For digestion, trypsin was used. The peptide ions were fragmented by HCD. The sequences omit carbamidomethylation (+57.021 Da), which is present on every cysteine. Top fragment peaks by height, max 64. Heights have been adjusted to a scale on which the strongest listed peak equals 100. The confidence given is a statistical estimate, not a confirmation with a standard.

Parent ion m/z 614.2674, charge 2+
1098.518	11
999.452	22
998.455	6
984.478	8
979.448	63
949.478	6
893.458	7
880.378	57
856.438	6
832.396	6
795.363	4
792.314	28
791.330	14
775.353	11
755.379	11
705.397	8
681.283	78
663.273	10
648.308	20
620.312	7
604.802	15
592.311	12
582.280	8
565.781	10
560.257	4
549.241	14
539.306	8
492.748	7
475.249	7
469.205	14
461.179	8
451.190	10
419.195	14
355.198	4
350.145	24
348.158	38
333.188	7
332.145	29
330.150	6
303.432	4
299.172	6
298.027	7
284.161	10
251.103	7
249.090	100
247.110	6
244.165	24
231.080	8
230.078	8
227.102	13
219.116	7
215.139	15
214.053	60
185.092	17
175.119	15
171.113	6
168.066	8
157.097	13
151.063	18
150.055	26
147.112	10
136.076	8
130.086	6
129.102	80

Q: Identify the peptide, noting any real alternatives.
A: TM[+15.9949]VAQPDHPES
Reliability: confident

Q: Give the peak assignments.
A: {"int. VA": 171.113, "b2-CH4SO": 185.092, "int. M[+15.9949]V-CO": 219.116, "int. PE": 227.102, "b2-H2O": 231.080, "int. M[+15.9949]V": 247.110, "b2": 249.090, "b3-CH4SO": 284.161, "int. VAQ": 299.172, "b3-H2O": 330.150, "y3": 332.145, "b3": 348.158, "int. PDH": 350.145, "b4-CH4SO": 355.198, "b4": 419.195, "y4-H2O": 451.190, "y4": 469.205, "y6-H2O": 663.273, "y6": 681.283, "y7-H2O": 791.330, "y7-NH3": 792.314, "b8-CH4SO": 832.396, "y8": 880.378, "y9": 979.448}

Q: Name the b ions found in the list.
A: b2, b3 and b4.